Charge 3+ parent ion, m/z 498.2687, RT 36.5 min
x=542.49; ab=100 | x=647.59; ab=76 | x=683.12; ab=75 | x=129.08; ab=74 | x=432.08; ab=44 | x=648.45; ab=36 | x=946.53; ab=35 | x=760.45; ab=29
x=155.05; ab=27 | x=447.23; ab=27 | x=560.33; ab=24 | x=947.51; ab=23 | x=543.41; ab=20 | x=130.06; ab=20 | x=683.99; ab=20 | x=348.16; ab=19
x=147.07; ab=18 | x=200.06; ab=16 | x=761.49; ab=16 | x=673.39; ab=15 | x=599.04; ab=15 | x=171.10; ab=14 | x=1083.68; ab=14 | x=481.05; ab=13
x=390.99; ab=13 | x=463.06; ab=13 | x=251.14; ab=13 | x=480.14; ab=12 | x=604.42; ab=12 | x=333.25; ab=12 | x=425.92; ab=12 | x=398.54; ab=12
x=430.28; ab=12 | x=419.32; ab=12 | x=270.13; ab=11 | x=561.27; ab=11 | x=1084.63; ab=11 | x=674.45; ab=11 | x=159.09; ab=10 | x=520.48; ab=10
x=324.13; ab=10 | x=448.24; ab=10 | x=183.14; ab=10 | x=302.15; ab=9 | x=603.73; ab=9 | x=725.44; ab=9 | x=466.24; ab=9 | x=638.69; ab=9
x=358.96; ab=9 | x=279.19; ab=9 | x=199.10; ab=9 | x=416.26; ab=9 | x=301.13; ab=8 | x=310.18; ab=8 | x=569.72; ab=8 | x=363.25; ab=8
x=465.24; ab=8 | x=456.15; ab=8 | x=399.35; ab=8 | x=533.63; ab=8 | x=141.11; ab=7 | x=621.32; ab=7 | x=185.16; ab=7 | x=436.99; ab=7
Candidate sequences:
#1 GAAPIHWSIINGEK | 0.99
Mods: none | Calculated mass: 1491.7834 Da | Precursor error: +0.6 ppm | Explained intensity: 57% | Bond coverage: 11 of 13 | Protein match: Methionyl-tRNA formyltransferase (fmt, B8I255) | Protein positions: 116-129 | Stretches of unproven order: G1-A2, G12-E13
Assigned peaks: 129.08 b2; 147.07 y1; 159.09 Imm-W; 200.06 b3; 279.19 b4-H2O; 333.25 y3; 432.08 y11³⁺; 447.23 y4; 448.24 y4 iso1; 542.49 y9²⁺; 560.33 y5; 561.27 y5 iso1; 599.04 y10²⁺; 647.59 y11²⁺; 673.39 y6; 683.12 y12²⁺; 760.45 y7; 761.49 y7 iso1; 946.53 y8; 947.51 y8 iso1; 1083.68 y9; 1084.63 y9 iso1

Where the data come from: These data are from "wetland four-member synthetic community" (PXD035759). Proteins were proteolysed with trypsin. Mass spectrometer: LTQ Orbitrap Elite. Fragmentation method: HCD. MS2 resolution: low (0.5 m/z tolerance).